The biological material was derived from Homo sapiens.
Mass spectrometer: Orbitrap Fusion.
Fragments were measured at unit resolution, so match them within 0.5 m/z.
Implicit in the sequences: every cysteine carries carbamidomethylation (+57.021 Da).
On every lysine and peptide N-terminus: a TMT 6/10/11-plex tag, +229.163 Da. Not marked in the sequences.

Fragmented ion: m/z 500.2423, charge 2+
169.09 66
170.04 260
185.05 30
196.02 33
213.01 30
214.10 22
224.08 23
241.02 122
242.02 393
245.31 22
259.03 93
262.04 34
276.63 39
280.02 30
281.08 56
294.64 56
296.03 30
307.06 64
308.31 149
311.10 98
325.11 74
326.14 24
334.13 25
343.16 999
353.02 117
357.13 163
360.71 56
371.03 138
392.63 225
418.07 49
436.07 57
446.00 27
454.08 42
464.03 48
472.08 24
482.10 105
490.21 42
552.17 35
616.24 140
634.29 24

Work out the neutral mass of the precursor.
From (m/z − 1.00728) × 2 we get 998.470 Da.

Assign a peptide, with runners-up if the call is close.
LM(+15.99)GS(+79.97)PVA - good

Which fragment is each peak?
343.16 is b1, 490.21 is b2, 616.24 is b4-H3PO4

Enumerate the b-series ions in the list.
b1 and b2.